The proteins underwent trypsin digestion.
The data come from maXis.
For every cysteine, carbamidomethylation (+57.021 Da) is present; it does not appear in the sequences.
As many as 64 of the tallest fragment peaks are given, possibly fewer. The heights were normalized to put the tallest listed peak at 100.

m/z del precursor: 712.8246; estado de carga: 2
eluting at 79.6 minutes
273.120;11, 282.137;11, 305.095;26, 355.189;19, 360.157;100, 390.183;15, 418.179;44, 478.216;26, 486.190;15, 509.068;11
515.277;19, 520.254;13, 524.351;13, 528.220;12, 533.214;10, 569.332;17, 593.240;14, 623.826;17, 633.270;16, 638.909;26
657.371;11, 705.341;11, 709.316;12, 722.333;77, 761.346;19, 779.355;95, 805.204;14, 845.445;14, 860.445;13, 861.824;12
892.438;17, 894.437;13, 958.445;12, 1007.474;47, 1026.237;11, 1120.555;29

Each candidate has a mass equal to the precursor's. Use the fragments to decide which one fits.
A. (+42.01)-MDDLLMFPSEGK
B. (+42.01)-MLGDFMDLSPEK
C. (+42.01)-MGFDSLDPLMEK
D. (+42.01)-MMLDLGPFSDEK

It is D, (+42.01)-MMLDLGPFSDEK. How many b and y ions match? 0 for A, 0 for B, 1 for C and 10 for D.

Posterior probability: 99%
Peak identities:
* 360.157 = internal-MLD
* 779.355 = y7
* 722.333 = y6
* 1007.474 = y9
* 418.179 = b3
* 1120.555 = y10
* 305.095 = b2
* 478.216 = y4
* 761.346 = y7-H2O
* 892.438 = y8
* 390.183 = y7²⁺
* 533.214 = b4